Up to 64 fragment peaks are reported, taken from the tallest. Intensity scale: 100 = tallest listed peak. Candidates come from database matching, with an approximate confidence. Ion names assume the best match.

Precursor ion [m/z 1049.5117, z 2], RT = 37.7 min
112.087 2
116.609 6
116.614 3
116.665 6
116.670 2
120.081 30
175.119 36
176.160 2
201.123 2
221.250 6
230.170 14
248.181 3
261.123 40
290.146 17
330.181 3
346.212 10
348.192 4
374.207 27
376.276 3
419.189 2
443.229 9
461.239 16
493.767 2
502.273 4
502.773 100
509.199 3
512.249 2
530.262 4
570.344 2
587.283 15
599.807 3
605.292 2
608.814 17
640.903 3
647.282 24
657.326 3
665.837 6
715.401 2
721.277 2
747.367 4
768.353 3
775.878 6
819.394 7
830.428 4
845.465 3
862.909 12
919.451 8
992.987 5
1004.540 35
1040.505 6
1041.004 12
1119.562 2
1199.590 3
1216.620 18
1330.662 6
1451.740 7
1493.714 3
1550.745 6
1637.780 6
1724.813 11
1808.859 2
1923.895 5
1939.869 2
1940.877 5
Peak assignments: y(1) (175.119) | y(2) (290.146) | y(3) (419.189) | y(5) (647.282) | y(6) (1004.540) | y(7) (1119.562) | y(8) (1216.620) | y(8)²⁺ (608.814) | y(9) (1330.662) | y(9)²⁺ (665.837) | y(10) (1493.714) | y(10)²⁺ (747.367) | y(11) (1550.745) | y(11)²⁺ (775.878) | y(12) (1637.780) | y(12)²⁺ (819.394) | y(13) (1724.813) | y(13)²⁺ (862.909) | y(14)²⁺ (919.451) | y(15)²⁺ (992.987) | b(2) (261.123) | b(3) (374.207) | b(4) (461.239) | b(6) (605.292) | b(7) (768.353) | b(11) (1451.740) | b(14) (1808.859) | b(15) (1923.895) | y(8)-NH3 (1199.590) | y(8)-H2O²⁺ (599.807) | y(9)-NH3²⁺ (657.326) | b(4)-H2O (443.229) | b(5)-H2O (530.262) | b(6)-H2O (587.283) | a(3) (346.212) | precursor-H2O²⁺ (1040.505) | precursor-NH3²⁺ (1041.004) | internal IS (201.123) | internal FIS-H2O (330.181) | internal FIS (348.192) | internal PDK[+229.1629] (570.344) | internal K[+229.1629]PME (715.401) | imm(R-NH3) (112.087) | imm(F) (120.081) | intact tag (230.170)
Best hit: [+42.0106]-AFISSGYNPDK[+229.1629]PMEDR (near certain, 99%)
PTMs: acetylation on the N-terminus and a TMT 6/10/11-plex tag on K11; Molecular formula: C89[13C]4H141N22[15N]O30S; Theoretical neutral mass: 2097.0040 Da; Intensity explained: 74%; From protein: Dissimilatory-type sulfite reductase subunit beta (dsrB, A0A6P1ZKV4); Protein's organism: Oceanidesulfovibrio marinus

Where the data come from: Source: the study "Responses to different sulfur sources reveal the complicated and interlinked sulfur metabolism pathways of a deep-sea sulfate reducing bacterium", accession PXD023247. The sample analysed here came from Oceanidesulfovibrio marinus. Conditions of this sample: run type: fraction series; strain: CS1; material: cells. enzyme=trypsin. The measurements used Q Exactive Plus as the mass spectrometer and HCD for fragmentation.